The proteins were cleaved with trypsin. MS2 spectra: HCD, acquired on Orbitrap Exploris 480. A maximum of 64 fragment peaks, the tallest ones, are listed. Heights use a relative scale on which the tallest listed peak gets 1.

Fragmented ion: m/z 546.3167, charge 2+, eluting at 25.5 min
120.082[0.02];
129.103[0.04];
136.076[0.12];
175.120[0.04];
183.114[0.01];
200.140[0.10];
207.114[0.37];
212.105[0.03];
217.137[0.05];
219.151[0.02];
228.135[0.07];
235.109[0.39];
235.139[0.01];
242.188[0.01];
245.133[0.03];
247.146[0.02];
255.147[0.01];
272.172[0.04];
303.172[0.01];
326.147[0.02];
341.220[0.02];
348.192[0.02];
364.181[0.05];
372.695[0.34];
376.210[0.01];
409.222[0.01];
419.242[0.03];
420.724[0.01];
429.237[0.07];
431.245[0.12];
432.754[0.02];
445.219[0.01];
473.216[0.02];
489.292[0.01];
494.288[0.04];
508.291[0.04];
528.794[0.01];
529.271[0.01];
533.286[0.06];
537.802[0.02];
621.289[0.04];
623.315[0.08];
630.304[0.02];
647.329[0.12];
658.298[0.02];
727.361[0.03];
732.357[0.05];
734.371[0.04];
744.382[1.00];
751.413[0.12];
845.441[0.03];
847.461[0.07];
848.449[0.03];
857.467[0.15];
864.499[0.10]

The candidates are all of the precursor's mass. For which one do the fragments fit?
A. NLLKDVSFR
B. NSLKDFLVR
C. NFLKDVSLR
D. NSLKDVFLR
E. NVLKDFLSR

Candidate A. The b and y ion matches total 11 for A, 2 for B, 2 for C, 2 for D and 2 for E.

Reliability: 0.99
Annotated peaks: 120.082 [immonium F], 175.120 [y1], 200.140 [a2], 228.135 [b2], 341.220 [b3], 376.210 [y6++], 409.222 [y3], 432.754 [y7++], 489.292 [y8++], 508.291 [y4], 537.802 [prec-NH3++], 623.315 [y5], 751.413 [y6], 864.499 [y7]